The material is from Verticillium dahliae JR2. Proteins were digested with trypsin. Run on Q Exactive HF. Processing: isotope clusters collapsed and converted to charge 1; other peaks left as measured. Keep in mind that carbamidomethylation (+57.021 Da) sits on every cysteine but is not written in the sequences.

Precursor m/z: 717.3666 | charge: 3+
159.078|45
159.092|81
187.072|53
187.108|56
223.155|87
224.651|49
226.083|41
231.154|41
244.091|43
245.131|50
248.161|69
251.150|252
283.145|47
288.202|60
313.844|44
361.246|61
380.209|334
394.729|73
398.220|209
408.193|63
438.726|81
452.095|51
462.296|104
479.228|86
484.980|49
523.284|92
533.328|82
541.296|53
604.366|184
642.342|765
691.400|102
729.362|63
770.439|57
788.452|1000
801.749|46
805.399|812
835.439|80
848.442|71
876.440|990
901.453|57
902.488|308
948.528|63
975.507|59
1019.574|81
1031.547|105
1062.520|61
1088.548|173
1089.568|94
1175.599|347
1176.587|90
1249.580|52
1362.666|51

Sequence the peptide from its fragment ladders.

Precursor m/z 717.3666, charge 3+, neutral mass 2149.078 Da.

The y ions, taken from the C-terminus, build up from water plus a proton (19.018):
y2 248.161: +229.143 = a gap that may be K + T (this step gives no order)
y3 361.246: +113.085 = L/I
y4 462.296: +101.050 = T
y5 533.328: +71.032 = A
y6 604.366: +71.038 = A
y7 691.400: +87.034 = S
y8 788.452: +97.052 = P
y9 902.488: +114.036 = N
y10 1031.547: +129.059 = E
y12 1175.599: +144.052 = a gap that may be G + S (this step gives no order)
Step from the last y ion to MH+: 974.49 = a stretch of undetermined residues

We read the b series from the N-terminus, starting from a proton (1.007):
b2 251.150: +250.143 = a gap that may be H + L/I (this step gives no order)
b3 398.220: +147.070 = F
b5 642.342: +244.122 = a gap that may be F + P, or L/I + M (this step gives no order)
b6 805.399: +163.057 = Y
b7 876.440: +71.041 = A
b8 975.507: +99.067 = V
b9 1062.520: +87.013 = S

Joining the ladders at b 1062.520 and y 1031.547: 57.03 = G

That gives [250.143]F[244.122]YAVSGENPSAATL[229.143]; these steps do not settle the rest. L = Leu or Ile.

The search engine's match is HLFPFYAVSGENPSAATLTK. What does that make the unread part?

HL weighs 250.143, for the gap of 250.143.
PF weighs 244.121, for the gap of 244.122.
TK weighs 229.143, for the gap of 229.143.
Its calculated mass is 2149.084 Da, and the precursor gives 2149.078.

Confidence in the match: 99%
Annotation: 248.161 (y2+), 361.246 (y3+), 462.296 (y4+), 533.328 (y5+), 604.366 (y6+), 691.400 (y7+), 788.452 (y8+), 394.729 (y8++), 902.488 (y9+), 1031.547 (y10+), 1088.548 (y11+), 1175.599 (y12+), 251.150 (b2+), 398.220 (b3+), 642.342 (b5+), 805.399 (b6+), 876.440 (b7+), 438.726 (b7++), 975.507 (b8+), 1062.520 (b9+), 1362.666 (b12+), 770.439 (y8-H2O+), 380.209 (b3-H2O+), 223.155 (a2+), 848.442 (a7+), 159.078 (int(SA)), 187.072 (int(GE)), 187.108 (int(VS)), 226.083 (int(EN-H2O)), 244.091 (int(EN)), 245.131 (int(FP)), 408.193 (int(PFY)), 479.228 (int(PFYA)), 541.296 (int(PSAATL))